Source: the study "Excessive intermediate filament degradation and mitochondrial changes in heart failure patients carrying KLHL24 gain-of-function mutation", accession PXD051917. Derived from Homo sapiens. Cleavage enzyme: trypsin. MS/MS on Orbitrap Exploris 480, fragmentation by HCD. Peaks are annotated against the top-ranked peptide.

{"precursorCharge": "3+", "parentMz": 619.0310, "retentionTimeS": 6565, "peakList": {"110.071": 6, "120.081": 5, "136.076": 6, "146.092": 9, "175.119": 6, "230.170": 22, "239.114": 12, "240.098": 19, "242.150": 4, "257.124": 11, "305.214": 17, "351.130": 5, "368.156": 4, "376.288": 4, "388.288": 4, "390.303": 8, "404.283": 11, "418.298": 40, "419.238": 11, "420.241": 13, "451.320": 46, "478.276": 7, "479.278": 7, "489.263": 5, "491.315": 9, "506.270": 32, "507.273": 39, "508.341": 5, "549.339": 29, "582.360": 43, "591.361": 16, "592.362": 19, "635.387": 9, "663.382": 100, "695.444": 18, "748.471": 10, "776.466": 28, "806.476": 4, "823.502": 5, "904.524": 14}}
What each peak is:
m/z 242.150: internal-IQ
m/z 257.124: internal-QQ
m/z 305.214: intact tag
m/z 390.303: a1
m/z 418.298: b1
m/z 451.320: y1
m/z 549.339: b2
m/z 582.360: y2
m/z 635.387: a3
m/z 663.382: b3
m/z 695.444: y3
m/z 748.471: a4
m/z 776.466: b4
m/z 806.476: y4-NH3
m/z 823.502: y4
m/z 904.524: b5
Peptide call: [+304.2071]-LMNIQQQLMK[+304.2071] (confidence 0.99)
PTMs: a TMTpro tag on the N-terminus and a TMTpro tag on K10; Monoisotopic mass: 1854.0716 Da; Mass error: -0.3 ppm; Bonds covered: 9 of 9; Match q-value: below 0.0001; Protein: A-kinase anchor protein 13 (AKAP13, Q12802); Species: Homo sapiens; Observed mass: 1854.071 Da; Order not fixed by the main ion series: none